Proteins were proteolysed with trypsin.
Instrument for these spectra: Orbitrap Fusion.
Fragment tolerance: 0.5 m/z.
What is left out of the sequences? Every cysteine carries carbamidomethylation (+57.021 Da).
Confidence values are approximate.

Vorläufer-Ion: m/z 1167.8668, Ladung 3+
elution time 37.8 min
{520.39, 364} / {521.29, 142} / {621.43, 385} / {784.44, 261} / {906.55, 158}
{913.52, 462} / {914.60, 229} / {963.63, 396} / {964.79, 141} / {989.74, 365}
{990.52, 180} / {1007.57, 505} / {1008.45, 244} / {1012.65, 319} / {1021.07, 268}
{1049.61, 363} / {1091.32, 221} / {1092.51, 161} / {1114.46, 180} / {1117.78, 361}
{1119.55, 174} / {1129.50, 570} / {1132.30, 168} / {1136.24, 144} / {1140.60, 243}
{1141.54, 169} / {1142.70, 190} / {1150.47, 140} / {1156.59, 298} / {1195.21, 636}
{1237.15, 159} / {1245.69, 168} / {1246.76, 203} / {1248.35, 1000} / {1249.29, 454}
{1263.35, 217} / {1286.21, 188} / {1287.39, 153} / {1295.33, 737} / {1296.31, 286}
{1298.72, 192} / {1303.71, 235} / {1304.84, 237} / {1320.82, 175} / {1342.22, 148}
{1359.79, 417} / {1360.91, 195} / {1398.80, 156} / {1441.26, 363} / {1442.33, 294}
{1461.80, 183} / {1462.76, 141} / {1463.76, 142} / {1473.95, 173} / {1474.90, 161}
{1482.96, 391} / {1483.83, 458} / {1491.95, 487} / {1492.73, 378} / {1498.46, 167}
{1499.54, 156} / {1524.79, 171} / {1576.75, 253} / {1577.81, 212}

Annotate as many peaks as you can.
| m/z | ion |
|---|---|
| 520.39 | y4 |
| 521.29 | y4+i |
| 621.43 | y5 |
| 784.44 | y6 |
| 906.55 | b10 |
| 913.52 | y7 |
| 914.60 | y7+i |
| 963.63 | b19^2 |
| 989.74 | y17^2 |
| 1007.57 | b11 |
| 1008.45 | b11+i |
| 1012.65 | y8 |
| 1021.07 | b20^2 |
| 1049.61 | b21^2 |
| 1091.32 | b22-H2O^2 |
| 1119.55 | y19^2 |
| 1140.60 | y9 |
| 1141.54 | y9+i |
| 1245.69 | b24^2 |
| 1248.35 | y21^2 |
| 1286.21 | b25-H2O^2 |
| 1295.33 | b25^2 |
| 1298.72 | y22^2 |
| 1303.71 | y10 |
| 1304.84 | y10+i |
| 1342.22 | y23^2 |
| 1359.79 | b26^2 |
| 1441.26 | b27^2 |
| 1461.80 | y12 |
| 1462.76 | y12+i |
| 1482.96 | b28-H2O^2 |
| 1491.95 | b28^2 |
| 1498.46 | y27^2 |
| 1524.79 | b15 |
| 1576.75 | y13 |
| 1577.81 | y13+i |

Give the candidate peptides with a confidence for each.
AHIANPSGASTPCFITDNADGTYQVEYTPFEK
Conf.: 99%